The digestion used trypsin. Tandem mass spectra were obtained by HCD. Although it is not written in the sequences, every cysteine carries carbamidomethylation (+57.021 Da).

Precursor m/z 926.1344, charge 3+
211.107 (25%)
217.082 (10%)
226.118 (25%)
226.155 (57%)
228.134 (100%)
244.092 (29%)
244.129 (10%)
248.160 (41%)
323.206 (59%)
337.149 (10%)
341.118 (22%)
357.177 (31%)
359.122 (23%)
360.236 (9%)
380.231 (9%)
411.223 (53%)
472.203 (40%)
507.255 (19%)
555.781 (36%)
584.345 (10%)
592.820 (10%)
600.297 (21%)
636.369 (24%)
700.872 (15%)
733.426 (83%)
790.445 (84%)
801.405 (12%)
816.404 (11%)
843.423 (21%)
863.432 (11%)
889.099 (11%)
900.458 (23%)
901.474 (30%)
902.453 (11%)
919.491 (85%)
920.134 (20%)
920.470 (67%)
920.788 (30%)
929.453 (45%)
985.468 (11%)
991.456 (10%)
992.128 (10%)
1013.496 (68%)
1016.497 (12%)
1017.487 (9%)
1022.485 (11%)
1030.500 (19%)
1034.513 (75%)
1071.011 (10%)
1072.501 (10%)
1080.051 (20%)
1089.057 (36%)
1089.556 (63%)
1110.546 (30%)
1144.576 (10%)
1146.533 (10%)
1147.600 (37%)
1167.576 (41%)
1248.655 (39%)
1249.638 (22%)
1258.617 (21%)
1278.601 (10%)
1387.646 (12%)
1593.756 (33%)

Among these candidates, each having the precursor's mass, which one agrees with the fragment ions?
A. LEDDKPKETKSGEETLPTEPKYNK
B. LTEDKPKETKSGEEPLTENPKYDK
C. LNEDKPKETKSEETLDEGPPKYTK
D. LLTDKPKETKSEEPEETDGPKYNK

(C)
Matches among the b and y ions: 2 for A, 0 for B, 18 for C and 3 for D.

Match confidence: very strong, 99%
Peak identities: 248.16 y2, 411.22 y3, 636.37 y5, 733.43 y6, 790.45 y7, 919.49 y8, 1034.51 y9, 1147.60 y10, 1248.66 y11, 1593.76 y14, 1089.06 y19 2+, 228.13 b2, 357.18 b3, 472.20 b4, 600.30 b5, 929.45 b16 2+, 1022.49 b18 2+, 1071.01 b19 2+, 901.47 y8-H2O, 902.45 y8-NH3, 1016.50 y9-H2O, 1017.49 y9-NH3, 1080.05 y19-H2O 2+, 1144.58 y20-NH3 2+, 211.11 b2-NH3, 863.43 b15-NH3 2+, 985.47 b17-NH3 2+, 1013.50 b18-H2O 2+, 1110.55 b20-H2O 2+, 920.13 p-H2O 3+, 920.47 p-NH3 3+, 217.08 SE internal, 226.16 KP internal, 244.09 NE internal, 244.13 DK internal, 323.21 PPK internal, 359.12 NED internal, 380.23 GPPK internal, 1089.56 y19 2+ iso1